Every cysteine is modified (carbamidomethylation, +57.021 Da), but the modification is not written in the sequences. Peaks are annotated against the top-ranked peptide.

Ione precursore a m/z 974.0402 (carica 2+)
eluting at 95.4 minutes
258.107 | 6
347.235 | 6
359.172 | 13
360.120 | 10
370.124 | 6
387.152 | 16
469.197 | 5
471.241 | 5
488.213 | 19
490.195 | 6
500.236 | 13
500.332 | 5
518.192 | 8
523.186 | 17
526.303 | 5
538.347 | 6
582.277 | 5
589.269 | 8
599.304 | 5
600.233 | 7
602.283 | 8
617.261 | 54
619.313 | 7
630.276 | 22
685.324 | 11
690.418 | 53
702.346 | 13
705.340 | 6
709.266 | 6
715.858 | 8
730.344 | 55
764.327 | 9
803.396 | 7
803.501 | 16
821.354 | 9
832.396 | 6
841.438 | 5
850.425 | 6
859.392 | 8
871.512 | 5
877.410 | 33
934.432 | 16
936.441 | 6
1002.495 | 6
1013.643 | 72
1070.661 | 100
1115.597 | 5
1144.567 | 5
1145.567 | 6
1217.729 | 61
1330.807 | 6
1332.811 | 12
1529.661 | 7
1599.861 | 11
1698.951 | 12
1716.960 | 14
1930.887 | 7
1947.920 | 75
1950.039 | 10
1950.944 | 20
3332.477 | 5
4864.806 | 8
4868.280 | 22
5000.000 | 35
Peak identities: 258.107 int QE | 359.172 b3 | 387.152 int QEE | 488.213 b4 | 500.236 int QEEI | 518.192 int MQEE | 589.269 a5 | 600.233 b5-NH3 | 617.261 b5 | 690.418 y6 | 702.346 a6 | 730.344 b6 | 803.501 y7 | 859.392 b7-H2O | 877.410 b7 | 934.432 b8 | 1013.643 y9 | 1070.661 y10 | 1144.567 b10 | 1145.567 b10 iso1 | 1217.729 y11 | 1330.807 y12 | 1698.951 y15-H2O | 1716.960 y15
Top hit: VMQEEIFGPILPFVTVK, 99%
Intensity explained: 59% | Observed mass: 1946.066 Da

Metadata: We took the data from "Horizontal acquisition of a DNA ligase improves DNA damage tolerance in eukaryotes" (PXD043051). Origin (species): Adineta vaga. Sample conditions: material: whole animal soluble protein extract. Proteins were subjected to digestion with trypsin. The peptides were measured on timsTOF Pro.